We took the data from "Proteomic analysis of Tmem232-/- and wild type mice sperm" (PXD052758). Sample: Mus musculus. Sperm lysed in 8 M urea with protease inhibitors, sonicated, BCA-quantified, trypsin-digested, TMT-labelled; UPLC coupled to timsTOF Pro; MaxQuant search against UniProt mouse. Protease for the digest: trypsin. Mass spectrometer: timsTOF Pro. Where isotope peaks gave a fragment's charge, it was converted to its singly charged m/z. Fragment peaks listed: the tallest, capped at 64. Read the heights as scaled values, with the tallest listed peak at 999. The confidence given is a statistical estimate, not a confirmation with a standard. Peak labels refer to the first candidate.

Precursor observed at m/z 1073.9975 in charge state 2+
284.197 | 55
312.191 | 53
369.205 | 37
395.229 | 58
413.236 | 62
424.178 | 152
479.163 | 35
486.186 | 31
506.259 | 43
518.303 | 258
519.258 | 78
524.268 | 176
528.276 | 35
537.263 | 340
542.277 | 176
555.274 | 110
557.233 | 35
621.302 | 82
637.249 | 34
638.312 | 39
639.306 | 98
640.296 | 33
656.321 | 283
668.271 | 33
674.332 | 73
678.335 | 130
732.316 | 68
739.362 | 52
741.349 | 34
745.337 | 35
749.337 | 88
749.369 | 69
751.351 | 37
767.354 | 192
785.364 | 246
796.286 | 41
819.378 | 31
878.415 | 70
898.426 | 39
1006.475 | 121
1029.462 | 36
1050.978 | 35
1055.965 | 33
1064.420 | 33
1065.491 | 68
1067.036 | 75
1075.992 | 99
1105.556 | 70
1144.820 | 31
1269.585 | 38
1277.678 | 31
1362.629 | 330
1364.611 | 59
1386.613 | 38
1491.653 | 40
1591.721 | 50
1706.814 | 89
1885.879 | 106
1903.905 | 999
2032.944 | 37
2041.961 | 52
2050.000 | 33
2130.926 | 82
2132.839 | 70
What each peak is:
mz,ion
312.19,int(PTL)
413.24,int(PTLT)
424.18,b4-H2O
518.30,y4
537.26,b5-H2O
542.28,int(PTLTE)
555.27,b5
638.31,b6-H2O
639.31,b6-NH3
656.32,b6
678.34,y5
749.37,y6
767.35,b7-H2O
785.36,b7
878.42,y7
1006.48,y8
1065.49,precursor-NH3++
1105.56,y9
1269.59,b11
1362.63,y11
1491.65,y12
1885.88,y16-H2O
1903.91,y16
Proposed peptide: DQPTLTEPC[Carbamidomethyl]VQEAC[Carbamidomethyl]PVFR
Posterior probability: 99%
Modifications: carbamidomethylation on C9 and carbamidomethylation on C14 | Chemical formula: C91H143N25O31S2 | Share of listed intensity explained: 65% | Taxon: Mus musculus | Observed mass: 2145.980 Da | Order not shown by the fragments: D1-Q2, P3-L5, P8-C9, P15-R18